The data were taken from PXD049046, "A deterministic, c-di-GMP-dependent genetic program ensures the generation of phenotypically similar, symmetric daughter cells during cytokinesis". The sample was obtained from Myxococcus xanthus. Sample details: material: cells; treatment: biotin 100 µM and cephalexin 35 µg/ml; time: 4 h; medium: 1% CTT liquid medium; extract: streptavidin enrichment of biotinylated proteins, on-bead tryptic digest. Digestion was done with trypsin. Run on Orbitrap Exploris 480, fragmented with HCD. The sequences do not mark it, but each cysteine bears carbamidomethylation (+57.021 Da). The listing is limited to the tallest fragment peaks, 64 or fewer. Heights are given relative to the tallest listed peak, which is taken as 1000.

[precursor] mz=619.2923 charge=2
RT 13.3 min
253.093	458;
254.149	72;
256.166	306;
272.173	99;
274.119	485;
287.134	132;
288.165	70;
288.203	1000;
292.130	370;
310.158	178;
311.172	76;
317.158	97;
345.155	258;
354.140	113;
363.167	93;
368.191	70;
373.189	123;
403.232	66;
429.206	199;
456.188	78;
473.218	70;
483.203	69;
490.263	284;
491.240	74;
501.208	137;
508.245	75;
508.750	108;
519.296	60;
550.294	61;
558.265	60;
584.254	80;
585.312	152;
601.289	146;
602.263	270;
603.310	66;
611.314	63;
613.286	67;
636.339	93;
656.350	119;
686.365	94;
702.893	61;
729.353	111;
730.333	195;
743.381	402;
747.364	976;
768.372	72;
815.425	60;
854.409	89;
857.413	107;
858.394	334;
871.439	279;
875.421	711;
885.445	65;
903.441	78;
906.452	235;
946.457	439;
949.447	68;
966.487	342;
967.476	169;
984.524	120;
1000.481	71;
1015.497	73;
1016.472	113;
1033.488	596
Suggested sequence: GFSAQQESDLR
Match probability: 99%
Alternative assignments: nothing close
Mods: none; Chemical formula: C51H80N16O20; Calculated mass: 1236.5735 Da; Error: -2.8 ppm; Explained intensity: 59%; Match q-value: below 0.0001; Measured neutral mass: 1236.570 Da
Peak labels:
m/z 274.119: b3-H2O
m/z 287.134: int(SAQ)
m/z 288.203: y2
m/z 292.130: b3
m/z 310.158: y5²⁺
m/z 345.155: b4-H2O
m/z 363.167: b4
m/z 403.232: y3
m/z 429.206: y7-H2O²⁺
m/z 473.218: b5-H2O
m/z 490.263: y4
m/z 508.245: y9-H2O²⁺
m/z 601.289: y5-H2O
m/z 602.263: b6-NH3
m/z 729.353: y6-H2O
m/z 730.333: y6-NH3
m/z 747.364: y6
m/z 857.413: y7-H2O
m/z 858.394: y7-NH3
m/z 875.421: y7
m/z 946.457: y8
m/z 1016.472: y9-NH3
m/z 1033.488: y9